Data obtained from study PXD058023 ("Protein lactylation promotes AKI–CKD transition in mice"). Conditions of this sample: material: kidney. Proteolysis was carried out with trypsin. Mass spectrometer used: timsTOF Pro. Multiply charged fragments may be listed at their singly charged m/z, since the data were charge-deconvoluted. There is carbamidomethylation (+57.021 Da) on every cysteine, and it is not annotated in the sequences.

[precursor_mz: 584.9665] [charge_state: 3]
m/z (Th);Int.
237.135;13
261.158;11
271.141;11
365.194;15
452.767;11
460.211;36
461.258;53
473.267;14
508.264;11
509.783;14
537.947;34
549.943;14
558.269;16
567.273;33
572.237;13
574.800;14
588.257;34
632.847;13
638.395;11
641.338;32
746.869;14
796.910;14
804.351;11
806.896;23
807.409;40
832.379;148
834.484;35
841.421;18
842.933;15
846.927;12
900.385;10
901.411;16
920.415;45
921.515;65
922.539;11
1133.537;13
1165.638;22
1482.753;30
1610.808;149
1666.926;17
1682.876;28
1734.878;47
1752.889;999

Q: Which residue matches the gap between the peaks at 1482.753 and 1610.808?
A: Measured gap 128.055 versus residue mass 128.059: a match to glutamine (Q).

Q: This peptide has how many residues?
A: It contains 15 residues.

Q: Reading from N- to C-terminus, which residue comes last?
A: Lysine, symbol K.

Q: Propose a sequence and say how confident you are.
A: AAQVHLK(+86.04)SPFDPDNK (confidence 90%)

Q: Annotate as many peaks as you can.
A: {"261.158": "y2", "588.257": "y5", "832.379": "y7", "460.211": "y8²⁺", "1133.537": "y9", "567.273": "y9²⁺", "1482.753": "y12", "1610.808": "y13", "841.421": "y14²⁺", "271.141": "b3", "834.484": "b7", "921.515": "b8", "461.258": "b8²⁺", "509.783": "b9²⁺", "1165.638": "b10", "746.869": "b13²⁺", "901.411": "y8-H2O", "558.269": "y9-H2O²⁺", "796.910": "y13-H2O²⁺", "574.800": "b10-NH3²⁺", "1752.889": "prec", "365.194": "int(QVH)"}

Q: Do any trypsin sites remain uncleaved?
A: No missed sites.

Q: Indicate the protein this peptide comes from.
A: Sarcosine dehydrogenase, mitochondrial (Sardh, Q99LB7), residues 899 to 913.

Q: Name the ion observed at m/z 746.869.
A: At m/z 746.869 the ion is b13²⁺, which denotes the first 13 residues (AAQVHLKSPFDPD), charge 2+.